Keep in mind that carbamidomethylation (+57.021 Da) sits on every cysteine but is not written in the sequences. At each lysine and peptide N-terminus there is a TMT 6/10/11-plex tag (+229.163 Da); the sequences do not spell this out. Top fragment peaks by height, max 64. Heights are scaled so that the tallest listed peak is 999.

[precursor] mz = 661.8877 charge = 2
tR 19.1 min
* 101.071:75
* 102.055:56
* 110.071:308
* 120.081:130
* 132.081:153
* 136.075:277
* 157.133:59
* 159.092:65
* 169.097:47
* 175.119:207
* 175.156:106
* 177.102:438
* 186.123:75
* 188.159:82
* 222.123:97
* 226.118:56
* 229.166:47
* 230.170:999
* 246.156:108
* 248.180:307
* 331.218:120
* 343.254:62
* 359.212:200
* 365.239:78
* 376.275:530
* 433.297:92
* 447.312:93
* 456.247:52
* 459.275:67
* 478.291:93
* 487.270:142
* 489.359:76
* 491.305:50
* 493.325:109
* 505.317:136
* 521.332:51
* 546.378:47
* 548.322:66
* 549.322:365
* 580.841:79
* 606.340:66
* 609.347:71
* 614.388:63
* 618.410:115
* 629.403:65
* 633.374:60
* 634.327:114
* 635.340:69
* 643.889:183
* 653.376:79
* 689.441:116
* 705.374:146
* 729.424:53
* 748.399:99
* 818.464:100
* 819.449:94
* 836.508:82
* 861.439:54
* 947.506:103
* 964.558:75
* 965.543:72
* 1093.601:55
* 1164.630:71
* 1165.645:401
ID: EQFALEK, 99%
Modified residues: only the fixed ones
Elemental formula: C55[13C]8H101N11[15N]2O17
Calculated monoisotopic mass: 1321.7647 Da
Error: -2.9 ppm
Explained intensity: 39%
Bonds covered: 6 of 6
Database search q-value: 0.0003
From protein: CpaF family protein (cpaF, A0A3T1CH90)
Location: 143-149
Taxon: Qipengyuania flava
Order not fixed by the main ion series: none
Annotation: 376.275 y1 +K, 505.317 y2 +E, 618.410 y3 +L, 689.441 y4 +A, 836.508 y5 +F, 964.558 y6 +Q, 359.212 b1 +E, 487.270 b2 +Q, 705.374 b4 +FA, 818.464 b5 +L, 947.506 b6 +E, 331.218 a1, 459.275 a2, 606.340 a3, 653.376 p-NH3^2, 101.071 imm Q, 102.055 imm E, 120.081 imm F, 230.170 tag ion

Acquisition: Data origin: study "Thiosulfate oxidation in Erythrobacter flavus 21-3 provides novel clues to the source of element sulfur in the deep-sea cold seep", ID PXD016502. Sample organism: Qipengyuania flava. Experimental condition: strain: 21-3; genome: CP032228; material: cells; genotype: wild type; medium: 2216E marine broth in artificial seawater. Proteolytic enzyme: trypsin. Measured on Q Exactive Plus (HCD).